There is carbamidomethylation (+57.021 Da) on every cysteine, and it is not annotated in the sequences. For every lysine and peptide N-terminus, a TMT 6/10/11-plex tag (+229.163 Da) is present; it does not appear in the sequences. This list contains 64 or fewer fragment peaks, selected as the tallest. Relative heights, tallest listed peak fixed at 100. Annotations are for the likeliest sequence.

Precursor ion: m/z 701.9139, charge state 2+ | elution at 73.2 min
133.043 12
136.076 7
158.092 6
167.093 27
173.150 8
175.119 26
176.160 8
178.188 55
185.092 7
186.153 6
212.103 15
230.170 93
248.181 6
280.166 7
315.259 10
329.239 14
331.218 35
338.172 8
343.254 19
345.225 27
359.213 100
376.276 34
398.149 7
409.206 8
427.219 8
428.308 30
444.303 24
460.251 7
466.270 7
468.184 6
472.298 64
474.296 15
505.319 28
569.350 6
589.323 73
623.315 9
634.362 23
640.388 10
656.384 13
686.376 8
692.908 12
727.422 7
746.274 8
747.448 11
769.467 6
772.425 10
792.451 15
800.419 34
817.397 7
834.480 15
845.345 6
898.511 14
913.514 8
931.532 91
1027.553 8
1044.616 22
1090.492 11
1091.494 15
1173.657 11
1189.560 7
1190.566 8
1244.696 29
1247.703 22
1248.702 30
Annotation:
- internal PS, 185.092
- cleaved tag, 230.170
- a1, 331.218
- b1, 359.213
- y1, 376.276
- internal PSLE, 427.219
- a2, 444.303
- y6(2+), 466.270
- b2, 472.298
- y2, 505.319
- b3, 569.350
- y3, 634.362
- b4, 656.384
- precursor-18(2+), 692.908
- y4, 747.448
- b5, 769.467
- y5, 834.480
- b6, 898.511
- y6-18, 913.514
- y6, 931.532
- b7, 1027.553
- y7, 1044.616
Best match: ELPSLEQ(deam)K
Est. probability: 99%
Lower-ranked matches: none in contention
PTMs: deamidation on Q7
Elemental formula: C57[13C]8H109N11[15N]2O20
Mass error: +0.8 ppm
Intensity explained: 49%
Bond coverage: 7 of 7
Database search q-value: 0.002
From protein: Collagen alpha-3(VI) chain (COL6A3, P12111)
Position in protein: 1396-1403
Protein's organism: Homo sapiens
Precursor neutral mass: 1401.813 Da

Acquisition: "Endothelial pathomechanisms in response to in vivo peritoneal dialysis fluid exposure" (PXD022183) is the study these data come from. The origin of the sample is Homo sapiens. Protease used: trypsin. Spectra from Q Exactive, fragmentation method HCD.